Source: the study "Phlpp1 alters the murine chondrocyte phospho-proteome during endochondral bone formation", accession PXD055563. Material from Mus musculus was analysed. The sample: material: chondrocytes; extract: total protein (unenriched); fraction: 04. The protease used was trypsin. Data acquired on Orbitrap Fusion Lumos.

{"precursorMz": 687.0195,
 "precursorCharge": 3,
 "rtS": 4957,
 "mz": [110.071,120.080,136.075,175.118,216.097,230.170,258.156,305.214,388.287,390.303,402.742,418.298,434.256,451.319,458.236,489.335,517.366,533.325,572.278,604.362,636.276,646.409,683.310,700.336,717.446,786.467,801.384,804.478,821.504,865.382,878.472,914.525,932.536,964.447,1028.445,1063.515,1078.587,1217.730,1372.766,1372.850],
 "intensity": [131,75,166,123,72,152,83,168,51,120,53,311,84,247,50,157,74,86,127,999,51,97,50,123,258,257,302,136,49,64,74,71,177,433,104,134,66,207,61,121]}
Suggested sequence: [TMTpro]-IADISQVYTQNAEM[Oxidation]R, very high
PTMs: a TMTpro tag on the N-terminus and oxidation on M14 | Elemental formula: C81[13C]7H144N22[15N]2O30S | Theoretical neutral mass: 2058.0376 Da | Share of listed intensity explained: 73% | Cleavages seen: 10 of 14 | Source protein: Proteasome subunit alpha type-6 (Psma6, Q9QUM9) | Neutral mass: 2058.037 Da | Order taken from the database: T9-Q10, N11-M14
Ions assigned: 136.075 = immonium Y | 175.118 = y1 | 216.097 = int(SQ) | 258.156 = y2-64 | 305.214 = intact tag | 390.303 = a1 | 418.298 = b1 | 458.236 = y4-64 | 489.335 = b2 | 572.278 = y5-64 | 604.362 = b3 | 636.276 = y5 | 700.336 = y6-64 | 717.446 = b4 | 786.467 = b5-18 | 801.384 = y7-64 | 804.478 = b5 | 865.382 = y7 | 914.525 = b6-18 | 932.536 = b6 | 964.447 = y8-64 | 1028.445 = y8 | 1063.515 = y9-64